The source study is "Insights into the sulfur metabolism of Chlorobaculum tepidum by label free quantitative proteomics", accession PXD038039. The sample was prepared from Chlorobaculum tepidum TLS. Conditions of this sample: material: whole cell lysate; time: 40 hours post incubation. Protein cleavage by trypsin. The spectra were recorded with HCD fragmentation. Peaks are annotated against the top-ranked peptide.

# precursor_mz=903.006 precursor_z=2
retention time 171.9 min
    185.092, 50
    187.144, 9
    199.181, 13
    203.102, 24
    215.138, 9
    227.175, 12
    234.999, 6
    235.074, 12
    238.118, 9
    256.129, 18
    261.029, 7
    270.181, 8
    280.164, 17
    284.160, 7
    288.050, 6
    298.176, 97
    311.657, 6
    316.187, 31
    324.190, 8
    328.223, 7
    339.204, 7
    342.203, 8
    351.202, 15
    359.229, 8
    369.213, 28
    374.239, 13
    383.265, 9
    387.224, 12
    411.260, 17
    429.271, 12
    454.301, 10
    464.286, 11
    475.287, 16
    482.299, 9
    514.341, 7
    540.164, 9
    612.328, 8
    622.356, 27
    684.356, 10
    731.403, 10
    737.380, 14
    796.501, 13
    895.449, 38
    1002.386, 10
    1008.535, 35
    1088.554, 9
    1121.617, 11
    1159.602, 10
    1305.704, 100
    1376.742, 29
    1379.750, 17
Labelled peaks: y3 374.239, y4 475.287, y5 622.356, y6 737.380, y8 895.449, y9 1008.535, y10 1121.617, y12 1305.704, y13 1376.742, b2 203.102, b3 316.187, b4 429.271, b2-H2O 185.092, b3-H2O 298.176, b4-H2O 411.260, b5-H2O 482.299, internal-TL-CO 187.144, internal-LL-CO 199.181, internal-TL 215.138, internal-LL 227.175, internal-APS-H2O 238.118, internal-APS 256.129, internal-TLL 328.223, internal-LAPS 369.213
Sequences that fit:
  TTLLAPSILSADFTNLK	confident, 99%
Modifications: none
Monoisotopic mass: 1803.9982 Da
Share of listed intensity explained: 71%
From protein: Ribulose-phosphate 3-epimerase (rpe, Q8KBW2)
Position in protein: 5-21
Observed mass: 1803.997 Da
Stretches of unproven order: P6-S7, S10-A11, N15-K17